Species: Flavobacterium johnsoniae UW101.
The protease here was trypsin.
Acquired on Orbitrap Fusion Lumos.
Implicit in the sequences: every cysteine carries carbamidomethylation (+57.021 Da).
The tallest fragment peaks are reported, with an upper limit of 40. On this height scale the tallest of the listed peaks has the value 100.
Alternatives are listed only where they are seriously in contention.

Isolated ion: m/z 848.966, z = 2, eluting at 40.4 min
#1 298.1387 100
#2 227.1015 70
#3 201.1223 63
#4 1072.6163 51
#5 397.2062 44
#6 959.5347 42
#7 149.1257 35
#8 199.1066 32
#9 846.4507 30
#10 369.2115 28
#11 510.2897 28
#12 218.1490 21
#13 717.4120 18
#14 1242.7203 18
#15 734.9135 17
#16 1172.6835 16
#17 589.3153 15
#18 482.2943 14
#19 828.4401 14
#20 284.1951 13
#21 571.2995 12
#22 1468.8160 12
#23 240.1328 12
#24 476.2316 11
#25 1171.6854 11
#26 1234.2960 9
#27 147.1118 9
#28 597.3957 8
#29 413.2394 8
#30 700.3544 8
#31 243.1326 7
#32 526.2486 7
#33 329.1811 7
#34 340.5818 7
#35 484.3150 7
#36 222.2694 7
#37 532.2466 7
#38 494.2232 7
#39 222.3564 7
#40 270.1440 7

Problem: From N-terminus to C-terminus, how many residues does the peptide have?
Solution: 15 amino acid residues.

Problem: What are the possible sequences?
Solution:
1. DIPEAVLIEKLEEAK [near certain]

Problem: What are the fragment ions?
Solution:
| m/z | ion |
|---|---|
| 147.11 | y1+ |
| 199.11 | internal-PE-CO |
| 201.12 | a2+ |
| 218.15 | y2+ |
| 227.10 | internal-PE |
| 243.13 | internal-IE |
| 284.20 | internal-AVL |
| 298.14 | internal-PEA |
| 329.18 | y3-H2O+ |
| 397.21 | internal-PEAV |
| 413.24 | internal-EAVL |
| 476.23 | y4+ |
| 510.29 | internal-PEAVL |
| 526.25 | b5+ |
| 571.30 | y5-H2O+ |
| 589.32 | y5+ |
| 717.41 | y6+ |
| 734.91 | y13++ |
| 828.44 | y7-H2O+ |
| 846.45 | y7+ |
| 959.53 | y8+ |
| 1072.62 | y9+ |
| 1171.69 | y10+ |
| 1172.68 | y10+ M+1 |
| 1242.72 | y11+ |
| 1468.82 | y13+ |